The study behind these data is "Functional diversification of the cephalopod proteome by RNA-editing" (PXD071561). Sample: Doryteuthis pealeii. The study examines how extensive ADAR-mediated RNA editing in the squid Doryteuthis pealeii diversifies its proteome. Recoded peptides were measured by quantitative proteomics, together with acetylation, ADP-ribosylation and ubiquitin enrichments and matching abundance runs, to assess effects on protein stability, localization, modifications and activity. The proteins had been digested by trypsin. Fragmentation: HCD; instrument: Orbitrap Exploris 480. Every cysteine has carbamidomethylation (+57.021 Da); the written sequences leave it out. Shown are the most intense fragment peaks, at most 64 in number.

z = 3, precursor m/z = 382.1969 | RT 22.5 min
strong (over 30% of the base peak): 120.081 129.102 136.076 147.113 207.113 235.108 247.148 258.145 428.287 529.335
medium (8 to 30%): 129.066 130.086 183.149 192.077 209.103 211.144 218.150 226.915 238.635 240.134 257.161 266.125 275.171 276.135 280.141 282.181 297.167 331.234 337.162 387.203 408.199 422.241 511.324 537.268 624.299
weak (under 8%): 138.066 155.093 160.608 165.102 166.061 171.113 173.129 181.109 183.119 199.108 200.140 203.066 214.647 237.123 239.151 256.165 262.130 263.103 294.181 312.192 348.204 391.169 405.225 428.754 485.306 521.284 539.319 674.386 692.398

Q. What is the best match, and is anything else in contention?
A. AAHQLSDFQK, probability 98%

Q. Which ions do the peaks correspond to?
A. 120.08 imm(F); 129.10 y1-H2O; 130.09 y1-NH3; 147.11 y1; 257.16 y2-H2O; 258.15 y2-NH3; 262.13 b3-H2O; 275.17 y2; 280.14 b3; 337.16 internal-AHQ; 391.17 b4-NH3; 408.20 b4; 422.24 y3; 521.28 b5; 537.27 y4; 624.30 y5

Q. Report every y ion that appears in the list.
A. y1, y2, y3, y4 and y5.

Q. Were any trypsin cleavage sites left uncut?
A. There are none.

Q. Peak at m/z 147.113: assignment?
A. The ion y1 accounts for m/z 147.113: the last residue (K), charge 1+.

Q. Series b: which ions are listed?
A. b3, b4 and b5.